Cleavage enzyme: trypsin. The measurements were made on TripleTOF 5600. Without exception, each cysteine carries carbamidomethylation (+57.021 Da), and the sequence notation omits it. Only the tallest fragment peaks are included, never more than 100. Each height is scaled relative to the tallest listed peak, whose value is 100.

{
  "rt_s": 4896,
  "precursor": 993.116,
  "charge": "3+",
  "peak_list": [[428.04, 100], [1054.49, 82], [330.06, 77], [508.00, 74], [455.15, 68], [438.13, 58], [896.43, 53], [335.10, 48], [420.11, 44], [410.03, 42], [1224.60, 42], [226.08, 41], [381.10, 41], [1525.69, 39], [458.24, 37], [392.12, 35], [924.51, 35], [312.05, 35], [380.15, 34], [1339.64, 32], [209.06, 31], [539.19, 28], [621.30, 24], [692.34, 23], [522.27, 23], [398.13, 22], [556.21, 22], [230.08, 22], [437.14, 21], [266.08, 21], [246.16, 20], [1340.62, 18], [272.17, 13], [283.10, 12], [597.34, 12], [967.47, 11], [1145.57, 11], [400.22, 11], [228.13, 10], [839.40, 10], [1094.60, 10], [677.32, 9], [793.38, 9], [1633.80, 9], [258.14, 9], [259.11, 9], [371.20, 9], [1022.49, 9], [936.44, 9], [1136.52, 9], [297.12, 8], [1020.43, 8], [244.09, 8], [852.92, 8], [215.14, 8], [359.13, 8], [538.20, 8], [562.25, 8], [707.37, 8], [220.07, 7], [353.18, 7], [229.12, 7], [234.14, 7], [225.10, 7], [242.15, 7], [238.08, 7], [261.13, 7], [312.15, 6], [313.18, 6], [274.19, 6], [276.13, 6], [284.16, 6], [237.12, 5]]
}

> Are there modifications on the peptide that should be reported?
Yep: cyclisation to pyroglutamate on the N-terminus.

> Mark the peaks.
234.14 [y2 +SK], 371.20 [y3 +H], 458.24 [y4 +S], 621.30 [y5 +Y], 692.34 [y6 +A], 839.40 [y7 +F], 896.43 [y8 +G], 967.47 [y9 +A], 1054.49 [y10 +S], 1224.60 [y12 +GI], 1339.64 [y13 +D], 1525.69 [y14 +W], 226.08 [b2 +(-17.03)-QN], 283.10 [b3 +G], 398.13 [b4 +D], 455.15 [b5 +G], 209.06 [b2-NH3], 266.08 [b3-NH3], 381.10 [b4-NH3], 437.14 [b5-H2O], 438.13 [b5-NH3], 215.14 [internal LT], 225.10 [internal SH], 229.12 [internal DI], 230.08 [internal GDG], 258.14 [internal GIS], 276.13 [internal AGF], 359.13 [internal WDG], 380.15 [internal TYD]

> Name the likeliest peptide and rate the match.
* (-17.03)-QNGDGFGTSLTYDIWDGISAGFAYSHSK 99%

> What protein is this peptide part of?
OmpK36_v7 porin (ompK36_v7, S4SCF7), residues 193 to 220; the same sequence is also encoded elsewhere (other genes: 4).

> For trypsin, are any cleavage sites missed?
Zero missed sites.

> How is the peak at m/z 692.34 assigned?
The peak at m/z 692.34 comes from y6, that is, the last 6 residues (AYSHSK), charge 1+.

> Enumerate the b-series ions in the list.
b2, b3, b4 and b5.